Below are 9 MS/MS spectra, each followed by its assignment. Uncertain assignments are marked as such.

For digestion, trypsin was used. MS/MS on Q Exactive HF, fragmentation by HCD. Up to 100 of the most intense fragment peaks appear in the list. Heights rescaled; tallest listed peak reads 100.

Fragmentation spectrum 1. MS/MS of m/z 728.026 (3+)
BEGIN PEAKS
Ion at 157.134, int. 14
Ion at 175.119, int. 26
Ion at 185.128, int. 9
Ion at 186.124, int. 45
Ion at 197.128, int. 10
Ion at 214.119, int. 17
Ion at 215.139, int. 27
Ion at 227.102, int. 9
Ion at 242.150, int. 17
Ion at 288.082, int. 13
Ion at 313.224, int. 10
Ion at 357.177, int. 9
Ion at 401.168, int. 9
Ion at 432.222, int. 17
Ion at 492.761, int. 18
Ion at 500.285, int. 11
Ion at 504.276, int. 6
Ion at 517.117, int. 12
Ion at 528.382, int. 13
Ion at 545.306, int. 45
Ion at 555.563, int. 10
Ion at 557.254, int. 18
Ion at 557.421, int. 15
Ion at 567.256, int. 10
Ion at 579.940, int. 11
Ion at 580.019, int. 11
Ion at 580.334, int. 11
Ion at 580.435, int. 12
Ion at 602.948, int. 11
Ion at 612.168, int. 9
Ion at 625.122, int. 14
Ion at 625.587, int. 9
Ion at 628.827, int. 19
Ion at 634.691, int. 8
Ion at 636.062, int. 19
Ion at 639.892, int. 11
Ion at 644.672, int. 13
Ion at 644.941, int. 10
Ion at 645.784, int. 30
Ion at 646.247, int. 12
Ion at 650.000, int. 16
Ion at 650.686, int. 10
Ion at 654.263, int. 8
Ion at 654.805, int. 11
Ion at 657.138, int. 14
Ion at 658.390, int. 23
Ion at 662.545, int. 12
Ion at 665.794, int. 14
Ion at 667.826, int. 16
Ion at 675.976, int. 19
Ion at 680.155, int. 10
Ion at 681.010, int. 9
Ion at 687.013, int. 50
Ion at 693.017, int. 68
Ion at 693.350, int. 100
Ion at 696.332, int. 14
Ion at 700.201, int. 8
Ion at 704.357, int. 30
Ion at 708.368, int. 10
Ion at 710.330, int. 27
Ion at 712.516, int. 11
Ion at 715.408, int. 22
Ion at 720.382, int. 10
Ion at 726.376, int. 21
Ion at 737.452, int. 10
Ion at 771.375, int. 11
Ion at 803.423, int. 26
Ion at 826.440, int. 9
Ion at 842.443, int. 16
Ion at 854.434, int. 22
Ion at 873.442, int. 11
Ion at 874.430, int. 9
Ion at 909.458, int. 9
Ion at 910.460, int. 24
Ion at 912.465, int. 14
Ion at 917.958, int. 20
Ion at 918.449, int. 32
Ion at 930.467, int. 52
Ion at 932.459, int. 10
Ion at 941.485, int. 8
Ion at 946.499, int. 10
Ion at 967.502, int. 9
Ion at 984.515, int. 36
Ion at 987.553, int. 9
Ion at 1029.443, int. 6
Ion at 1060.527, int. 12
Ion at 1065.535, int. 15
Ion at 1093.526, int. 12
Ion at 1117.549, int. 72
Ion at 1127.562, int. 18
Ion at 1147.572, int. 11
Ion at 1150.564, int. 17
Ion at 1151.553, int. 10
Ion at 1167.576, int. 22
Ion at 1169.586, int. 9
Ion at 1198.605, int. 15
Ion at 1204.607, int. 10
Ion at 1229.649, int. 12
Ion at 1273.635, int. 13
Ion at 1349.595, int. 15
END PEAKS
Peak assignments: -
Call: no reliable match
Precursor neutral mass: 2181.056 Da

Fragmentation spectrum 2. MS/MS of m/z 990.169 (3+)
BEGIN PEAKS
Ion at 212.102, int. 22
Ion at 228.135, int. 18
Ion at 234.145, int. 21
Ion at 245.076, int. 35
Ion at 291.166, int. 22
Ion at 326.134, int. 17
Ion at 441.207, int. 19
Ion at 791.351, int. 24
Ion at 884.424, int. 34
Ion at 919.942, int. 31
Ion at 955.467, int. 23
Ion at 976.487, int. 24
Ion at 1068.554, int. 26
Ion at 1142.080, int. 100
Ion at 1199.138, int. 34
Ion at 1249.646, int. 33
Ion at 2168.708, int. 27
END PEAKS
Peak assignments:
234.145  y2
884.424  y17²⁺
919.942  y18²⁺
976.487  y19²⁺
1068.554  y21²⁺
1142.080  y22²⁺
245.076  b2
955.467  b18²⁺
326.134  b3-H2O
228.135  VQ internal
Call: EDVQTLFALLAGDNHGLDID(cam)ALDAAVSK [0.10]; or EDVQTLFALLAGDNHGLDIDALD(cam)AAVSK [0.10]; or EDVQTLFALLAGDNH(cam)GLDIDALDAAVSK [0.05]; or something unlisted [0.75]
Precursor neutral mass: 2967.485 Da

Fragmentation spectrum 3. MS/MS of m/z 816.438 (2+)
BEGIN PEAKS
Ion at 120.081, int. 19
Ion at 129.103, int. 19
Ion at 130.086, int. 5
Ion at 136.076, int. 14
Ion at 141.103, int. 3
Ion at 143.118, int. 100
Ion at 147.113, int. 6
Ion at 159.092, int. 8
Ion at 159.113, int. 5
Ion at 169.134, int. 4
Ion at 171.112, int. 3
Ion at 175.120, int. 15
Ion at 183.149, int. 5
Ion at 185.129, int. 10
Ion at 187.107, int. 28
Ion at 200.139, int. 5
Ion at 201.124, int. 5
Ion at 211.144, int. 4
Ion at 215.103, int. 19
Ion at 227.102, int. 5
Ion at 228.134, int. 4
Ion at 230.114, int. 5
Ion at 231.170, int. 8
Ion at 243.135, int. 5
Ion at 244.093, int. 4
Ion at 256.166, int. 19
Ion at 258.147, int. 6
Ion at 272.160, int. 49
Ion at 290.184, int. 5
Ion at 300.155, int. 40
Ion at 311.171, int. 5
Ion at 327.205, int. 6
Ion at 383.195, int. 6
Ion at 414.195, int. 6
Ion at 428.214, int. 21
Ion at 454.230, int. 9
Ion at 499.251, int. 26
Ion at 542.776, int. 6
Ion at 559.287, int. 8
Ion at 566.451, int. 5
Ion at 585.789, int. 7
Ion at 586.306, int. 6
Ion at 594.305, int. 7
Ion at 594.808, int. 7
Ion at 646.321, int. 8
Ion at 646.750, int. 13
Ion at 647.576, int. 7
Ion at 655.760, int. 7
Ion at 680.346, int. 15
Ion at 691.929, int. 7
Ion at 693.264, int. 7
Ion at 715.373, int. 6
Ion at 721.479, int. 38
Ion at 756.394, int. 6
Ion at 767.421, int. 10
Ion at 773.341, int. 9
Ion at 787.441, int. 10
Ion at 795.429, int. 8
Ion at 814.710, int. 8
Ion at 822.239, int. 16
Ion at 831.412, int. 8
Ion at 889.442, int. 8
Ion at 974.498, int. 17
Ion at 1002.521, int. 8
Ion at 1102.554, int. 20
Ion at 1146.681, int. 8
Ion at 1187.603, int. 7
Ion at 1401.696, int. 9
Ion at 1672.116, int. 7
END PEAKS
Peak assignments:
231.170  y2
171.112  b1
300.155  b2
428.214  b3
499.251  b4
646.321  b5
889.442  b7
1002.521  b8
1187.603  b10
594.305  b10²⁺
1401.696  b12
585.789  b10-NH3²⁺
143.118  a1
272.160  a2
414.195  DLNA internal
120.081  imm F
594.808  b10²⁺ isotope
Call: (cam)-LEQAFKDLNAVDVL [0.85]; or something unlisted [0.15]
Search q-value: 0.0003; Precursor neutral mass: 1630.861 Da

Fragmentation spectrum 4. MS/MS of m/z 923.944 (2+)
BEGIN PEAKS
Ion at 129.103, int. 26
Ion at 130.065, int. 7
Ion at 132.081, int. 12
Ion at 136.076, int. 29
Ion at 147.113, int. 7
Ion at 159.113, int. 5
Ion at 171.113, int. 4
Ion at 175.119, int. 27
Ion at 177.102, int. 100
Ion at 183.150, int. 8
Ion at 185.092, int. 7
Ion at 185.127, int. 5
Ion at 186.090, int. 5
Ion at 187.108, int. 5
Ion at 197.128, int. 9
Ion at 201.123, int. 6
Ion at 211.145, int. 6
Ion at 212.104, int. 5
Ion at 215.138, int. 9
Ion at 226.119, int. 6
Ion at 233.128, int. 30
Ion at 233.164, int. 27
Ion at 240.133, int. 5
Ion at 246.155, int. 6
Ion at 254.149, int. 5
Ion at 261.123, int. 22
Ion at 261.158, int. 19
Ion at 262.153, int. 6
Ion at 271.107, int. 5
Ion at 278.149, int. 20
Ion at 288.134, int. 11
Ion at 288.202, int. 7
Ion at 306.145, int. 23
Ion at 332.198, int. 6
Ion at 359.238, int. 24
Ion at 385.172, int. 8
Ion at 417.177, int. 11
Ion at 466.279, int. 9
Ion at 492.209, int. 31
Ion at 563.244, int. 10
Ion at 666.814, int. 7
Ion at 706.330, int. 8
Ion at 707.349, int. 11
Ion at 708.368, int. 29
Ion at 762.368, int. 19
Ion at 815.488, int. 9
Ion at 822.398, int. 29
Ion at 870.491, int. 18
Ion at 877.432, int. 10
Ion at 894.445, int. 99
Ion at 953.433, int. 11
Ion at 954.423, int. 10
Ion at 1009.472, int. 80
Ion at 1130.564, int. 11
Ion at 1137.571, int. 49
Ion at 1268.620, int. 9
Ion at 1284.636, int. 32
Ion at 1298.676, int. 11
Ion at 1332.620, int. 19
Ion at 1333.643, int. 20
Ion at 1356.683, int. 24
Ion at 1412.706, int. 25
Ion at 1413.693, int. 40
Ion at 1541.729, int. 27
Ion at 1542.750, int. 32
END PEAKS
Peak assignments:
175.119  y1
246.155  y2
359.238  y3
708.368  y6
894.445  y7
1009.472  y8
1137.571  y9
1284.636  y10
1412.706  y12
1541.729  y13
306.145  b2
492.209  b4
563.244  b5
953.433  b8
877.432  y7-NH3
762.368  y13-H2O²⁺
288.134  b2-H2O
417.177  b3-H2O
177.102  a1
278.149  a2
185.127  LA internal
136.076  imm Y
Call: (cam)-FTEGAFKDWGYELAR [0.70]; or something unlisted [0.30]
Precursor neutral mass: 1845.873 Da

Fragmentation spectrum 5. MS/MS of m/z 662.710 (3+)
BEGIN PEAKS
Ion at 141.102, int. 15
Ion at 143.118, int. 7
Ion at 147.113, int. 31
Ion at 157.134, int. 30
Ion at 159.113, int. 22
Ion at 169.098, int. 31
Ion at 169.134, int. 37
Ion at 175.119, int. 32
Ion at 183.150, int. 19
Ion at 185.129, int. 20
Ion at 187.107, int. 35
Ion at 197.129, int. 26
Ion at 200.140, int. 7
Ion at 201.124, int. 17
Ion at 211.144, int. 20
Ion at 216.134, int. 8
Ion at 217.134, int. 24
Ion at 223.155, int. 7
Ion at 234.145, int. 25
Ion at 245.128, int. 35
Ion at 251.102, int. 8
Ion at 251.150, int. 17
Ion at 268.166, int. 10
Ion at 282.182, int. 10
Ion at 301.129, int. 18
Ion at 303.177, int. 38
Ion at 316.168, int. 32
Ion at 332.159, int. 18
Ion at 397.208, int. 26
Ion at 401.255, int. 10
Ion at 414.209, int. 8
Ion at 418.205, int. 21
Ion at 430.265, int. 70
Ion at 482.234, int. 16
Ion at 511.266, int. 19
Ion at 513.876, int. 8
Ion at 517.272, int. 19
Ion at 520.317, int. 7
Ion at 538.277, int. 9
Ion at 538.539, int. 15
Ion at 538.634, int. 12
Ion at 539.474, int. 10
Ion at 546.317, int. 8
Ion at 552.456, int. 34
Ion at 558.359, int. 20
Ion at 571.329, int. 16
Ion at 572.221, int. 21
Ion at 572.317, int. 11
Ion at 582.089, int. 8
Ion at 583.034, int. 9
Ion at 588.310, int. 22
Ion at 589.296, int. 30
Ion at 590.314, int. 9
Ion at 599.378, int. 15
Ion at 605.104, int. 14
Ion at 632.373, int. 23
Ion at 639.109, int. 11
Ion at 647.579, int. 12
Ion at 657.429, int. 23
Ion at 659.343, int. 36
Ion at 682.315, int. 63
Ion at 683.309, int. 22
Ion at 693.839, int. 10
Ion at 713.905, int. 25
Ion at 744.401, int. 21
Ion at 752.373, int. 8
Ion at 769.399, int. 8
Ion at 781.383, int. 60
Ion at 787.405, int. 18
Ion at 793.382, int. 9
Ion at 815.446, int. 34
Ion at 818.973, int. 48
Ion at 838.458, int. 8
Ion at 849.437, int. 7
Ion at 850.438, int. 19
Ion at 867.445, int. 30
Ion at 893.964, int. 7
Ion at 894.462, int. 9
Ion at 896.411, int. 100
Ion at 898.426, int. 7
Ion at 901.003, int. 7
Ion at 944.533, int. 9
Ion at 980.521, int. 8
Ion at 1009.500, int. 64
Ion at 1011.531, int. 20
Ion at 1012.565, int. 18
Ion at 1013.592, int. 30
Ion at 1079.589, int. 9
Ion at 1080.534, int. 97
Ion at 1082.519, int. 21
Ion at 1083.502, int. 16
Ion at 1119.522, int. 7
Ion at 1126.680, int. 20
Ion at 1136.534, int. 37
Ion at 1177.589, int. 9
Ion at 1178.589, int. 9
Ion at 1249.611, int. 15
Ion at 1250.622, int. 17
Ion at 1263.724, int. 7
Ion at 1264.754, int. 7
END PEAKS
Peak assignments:
147.113  y1
234.145  y2
430.265  y4
558.359  y5
657.429  y6
1013.592  y9
1126.680  y10
632.373  y11²⁺
713.905  y12²⁺
818.973  y14²⁺
546.317  y14³⁺
187.107  b2
216.134  y2-H2O
169.098  b2-H2O
332.159  b3-H2O
159.113  a2
414.209  IYH internal
511.266  PIYH internal
Call: VSYPIYHIQN(deam)IVKPVSK [0.80]; or VSYPIYHIQ(deam)NIVKPVSK [0.15]
Precursor neutral mass: 1985.108 Da

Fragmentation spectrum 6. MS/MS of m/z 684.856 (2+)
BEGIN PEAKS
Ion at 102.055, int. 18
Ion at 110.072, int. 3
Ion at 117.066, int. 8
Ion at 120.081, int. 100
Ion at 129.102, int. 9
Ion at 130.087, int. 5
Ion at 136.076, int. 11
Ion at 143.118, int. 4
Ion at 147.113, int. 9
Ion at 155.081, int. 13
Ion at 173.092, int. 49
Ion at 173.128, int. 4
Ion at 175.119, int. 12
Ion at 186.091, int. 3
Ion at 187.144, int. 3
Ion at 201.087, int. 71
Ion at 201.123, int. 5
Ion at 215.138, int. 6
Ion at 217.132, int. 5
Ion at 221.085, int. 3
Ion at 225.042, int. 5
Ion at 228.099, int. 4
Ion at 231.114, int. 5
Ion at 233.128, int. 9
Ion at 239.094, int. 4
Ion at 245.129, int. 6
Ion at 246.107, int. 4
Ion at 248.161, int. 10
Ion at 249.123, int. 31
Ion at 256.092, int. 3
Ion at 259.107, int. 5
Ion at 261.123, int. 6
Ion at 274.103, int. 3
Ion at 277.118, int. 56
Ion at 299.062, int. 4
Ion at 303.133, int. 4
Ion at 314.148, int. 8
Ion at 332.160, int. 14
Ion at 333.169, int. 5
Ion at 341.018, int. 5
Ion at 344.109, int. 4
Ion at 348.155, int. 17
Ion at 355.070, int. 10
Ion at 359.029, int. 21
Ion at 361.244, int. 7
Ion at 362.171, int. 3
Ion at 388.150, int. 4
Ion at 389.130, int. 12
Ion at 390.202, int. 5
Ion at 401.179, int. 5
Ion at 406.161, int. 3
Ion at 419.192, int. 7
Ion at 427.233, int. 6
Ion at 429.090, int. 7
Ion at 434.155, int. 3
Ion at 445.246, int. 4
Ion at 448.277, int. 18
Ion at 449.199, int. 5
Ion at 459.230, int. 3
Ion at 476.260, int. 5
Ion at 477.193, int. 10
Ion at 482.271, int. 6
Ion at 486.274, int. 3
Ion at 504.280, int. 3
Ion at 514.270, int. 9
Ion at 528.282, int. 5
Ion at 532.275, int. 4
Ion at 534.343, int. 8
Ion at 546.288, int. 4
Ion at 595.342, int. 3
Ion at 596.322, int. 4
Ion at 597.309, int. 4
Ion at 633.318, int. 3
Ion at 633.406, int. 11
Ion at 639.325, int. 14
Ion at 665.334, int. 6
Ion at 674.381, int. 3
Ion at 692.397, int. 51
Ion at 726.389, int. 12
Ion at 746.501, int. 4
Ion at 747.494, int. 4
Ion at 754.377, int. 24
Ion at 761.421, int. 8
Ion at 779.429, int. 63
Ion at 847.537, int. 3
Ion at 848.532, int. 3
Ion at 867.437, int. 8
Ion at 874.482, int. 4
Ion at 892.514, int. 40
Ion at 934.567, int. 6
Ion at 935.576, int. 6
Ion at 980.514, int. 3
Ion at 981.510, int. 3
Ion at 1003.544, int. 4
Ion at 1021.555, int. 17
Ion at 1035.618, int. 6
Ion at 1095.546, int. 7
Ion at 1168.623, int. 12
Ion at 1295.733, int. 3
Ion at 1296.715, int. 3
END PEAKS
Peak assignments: -
Call: unassigned
Precursor neutral mass: 1367.697 Da

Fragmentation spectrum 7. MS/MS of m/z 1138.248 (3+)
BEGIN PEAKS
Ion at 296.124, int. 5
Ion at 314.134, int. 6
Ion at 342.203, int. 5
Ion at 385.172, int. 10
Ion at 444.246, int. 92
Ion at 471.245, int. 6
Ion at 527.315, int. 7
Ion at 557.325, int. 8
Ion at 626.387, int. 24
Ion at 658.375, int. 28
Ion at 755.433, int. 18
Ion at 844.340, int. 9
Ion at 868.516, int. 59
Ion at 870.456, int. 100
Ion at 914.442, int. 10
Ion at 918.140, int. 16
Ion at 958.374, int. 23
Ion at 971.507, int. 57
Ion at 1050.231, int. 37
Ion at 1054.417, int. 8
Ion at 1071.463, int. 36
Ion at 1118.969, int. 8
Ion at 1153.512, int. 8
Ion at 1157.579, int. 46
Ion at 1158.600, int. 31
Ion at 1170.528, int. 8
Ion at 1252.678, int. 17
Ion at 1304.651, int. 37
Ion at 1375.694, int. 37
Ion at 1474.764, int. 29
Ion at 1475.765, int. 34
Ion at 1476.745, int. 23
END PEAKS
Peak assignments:
658.375  y6
870.456  y8
971.507  y9
1157.579  y10
1304.651  y11
1375.694  y12
1474.764  y13
527.315  b5
626.387  b6
755.433  b7
868.516  b8
1252.678  b12
1475.765  b27-NH3²⁺
296.124  TPD-H2O internal
314.134  TPD internal
342.203  VEL internal
385.172  PTAD internal
471.245  ELVE internal
Call: GKVELVEIPTADETNDNIVAFWTPDVLP(ox)DAK [0.35]; or something unlisted [0.65]
Precursor neutral mass: 3411.722 Da

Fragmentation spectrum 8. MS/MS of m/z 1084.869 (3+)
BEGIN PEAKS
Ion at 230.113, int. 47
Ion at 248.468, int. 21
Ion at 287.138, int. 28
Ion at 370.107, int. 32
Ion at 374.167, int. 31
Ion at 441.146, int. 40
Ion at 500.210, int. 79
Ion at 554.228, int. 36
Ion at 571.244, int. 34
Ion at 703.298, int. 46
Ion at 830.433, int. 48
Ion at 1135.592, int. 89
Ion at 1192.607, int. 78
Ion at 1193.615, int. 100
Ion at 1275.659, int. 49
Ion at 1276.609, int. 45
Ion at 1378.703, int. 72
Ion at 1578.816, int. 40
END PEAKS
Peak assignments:
830.433  y9
1135.592  y12
1192.607  y13
1378.703  y14
1578.816  y16
1275.659  y26²⁺
230.113  b2
287.138  b3
374.167  b4
703.298  b8
500.210  b6-H2O
571.244  b7-H2O
1193.615  y13 isotope
Call: (cam)-TAGSSGANPFAC(cam)IAAGIASLWGPAHGGANEAALK [0.40]; or something unlisted [0.60]
Precursor neutral mass: 3251.585 Da

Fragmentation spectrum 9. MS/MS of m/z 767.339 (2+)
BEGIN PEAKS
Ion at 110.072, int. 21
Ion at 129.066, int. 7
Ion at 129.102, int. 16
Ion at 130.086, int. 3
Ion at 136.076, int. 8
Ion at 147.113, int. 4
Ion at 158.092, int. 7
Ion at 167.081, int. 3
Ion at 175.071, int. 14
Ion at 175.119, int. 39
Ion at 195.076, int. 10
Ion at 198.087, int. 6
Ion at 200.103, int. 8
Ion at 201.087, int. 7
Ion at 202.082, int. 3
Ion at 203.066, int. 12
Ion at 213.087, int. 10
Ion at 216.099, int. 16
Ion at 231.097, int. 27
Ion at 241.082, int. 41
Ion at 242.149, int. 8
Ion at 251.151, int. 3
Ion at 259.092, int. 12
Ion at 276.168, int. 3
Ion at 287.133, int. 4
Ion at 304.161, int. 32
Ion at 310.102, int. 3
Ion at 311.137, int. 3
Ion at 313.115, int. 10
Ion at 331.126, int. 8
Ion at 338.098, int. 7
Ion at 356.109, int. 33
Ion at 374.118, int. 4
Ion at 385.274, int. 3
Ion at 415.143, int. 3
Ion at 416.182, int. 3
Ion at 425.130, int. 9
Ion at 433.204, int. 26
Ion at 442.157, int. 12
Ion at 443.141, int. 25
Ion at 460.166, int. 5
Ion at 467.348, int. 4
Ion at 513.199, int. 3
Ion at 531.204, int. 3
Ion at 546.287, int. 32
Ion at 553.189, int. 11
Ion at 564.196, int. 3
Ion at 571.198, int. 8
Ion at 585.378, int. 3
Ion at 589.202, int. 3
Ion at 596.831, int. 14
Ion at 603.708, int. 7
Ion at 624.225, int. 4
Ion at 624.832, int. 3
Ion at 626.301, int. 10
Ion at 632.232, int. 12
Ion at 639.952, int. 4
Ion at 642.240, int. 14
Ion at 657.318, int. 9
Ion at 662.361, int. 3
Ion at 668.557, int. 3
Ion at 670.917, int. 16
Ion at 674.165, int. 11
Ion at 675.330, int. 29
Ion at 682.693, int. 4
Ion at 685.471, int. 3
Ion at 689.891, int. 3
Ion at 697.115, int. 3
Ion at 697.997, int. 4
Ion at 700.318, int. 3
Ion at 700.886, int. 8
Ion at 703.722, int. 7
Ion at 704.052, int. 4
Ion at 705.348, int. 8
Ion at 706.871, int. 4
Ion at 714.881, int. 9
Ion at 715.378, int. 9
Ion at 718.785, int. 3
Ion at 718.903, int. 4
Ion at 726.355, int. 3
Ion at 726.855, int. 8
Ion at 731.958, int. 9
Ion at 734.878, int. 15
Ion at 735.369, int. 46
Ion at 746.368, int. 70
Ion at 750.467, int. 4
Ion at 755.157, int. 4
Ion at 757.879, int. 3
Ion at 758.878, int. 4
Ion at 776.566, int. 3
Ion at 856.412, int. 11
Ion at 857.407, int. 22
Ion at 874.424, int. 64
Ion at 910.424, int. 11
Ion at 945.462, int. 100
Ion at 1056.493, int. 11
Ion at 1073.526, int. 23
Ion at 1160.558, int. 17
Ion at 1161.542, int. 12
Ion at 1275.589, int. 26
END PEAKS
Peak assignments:
175.119  y1
304.161  y2
546.287  y4
675.330  y5
746.368  y6
874.424  y7
945.462  y8
1073.526  y9
1160.558  y10
1275.589  y11
259.092  b2
374.118  b3
158.092  y1-NH3
287.133  y2-NH3
657.318  y5-H2O
856.412  y7-H2O
857.407  y7-NH3
1056.493  y9-NH3
241.082  b2-H2O
356.109  b3-H2O
443.141  b4-H2O
571.198  b5-H2O
642.240  b6-H2O
231.097  a2
175.071  DS-CO internal
198.087  SQ-H2O internal
200.103  QA internal
201.087  AE internal
203.066  DS internal
216.099  SQ internal
313.115  DSQ-H2O internal
331.126  DSQ internal
460.166  EDSQ internal
Call: EEDSQAQAEVE(me)ER [0.25]; or EEDSQAQAE(me)VEER [0.20]; or something unlisted [0.55]
Precursor neutral mass: 1532.663 Da